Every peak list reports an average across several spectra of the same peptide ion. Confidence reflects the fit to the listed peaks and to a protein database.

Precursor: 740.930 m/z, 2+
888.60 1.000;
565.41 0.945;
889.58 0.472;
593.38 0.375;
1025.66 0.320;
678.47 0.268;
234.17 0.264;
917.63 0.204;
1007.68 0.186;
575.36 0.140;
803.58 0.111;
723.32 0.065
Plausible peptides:
#1 AALSIHPILPSFSK (high, 90%)
Modifications: none
Elemental formula: C70H113N17O18
Monoisotopic mass: 1479.8449 Da
Share of listed intensity explained: 94%
Bond coverage: 5 of 13
Matched peaks:
234.17 → y2+
565.41 → y5+
678.47 → y6+
888.60 → y8+
1025.66 → y9+
593.38 → b6+
803.58 → b8+
1007.68 → y9-H2O+
575.36 → b6-H2O+
889.58 → y8+ isotope

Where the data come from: Material from Zea mays was analysed. Fragmentation mode: HCD. Low-resolution MS/MS; allow 0.5 m/z on fragment masses.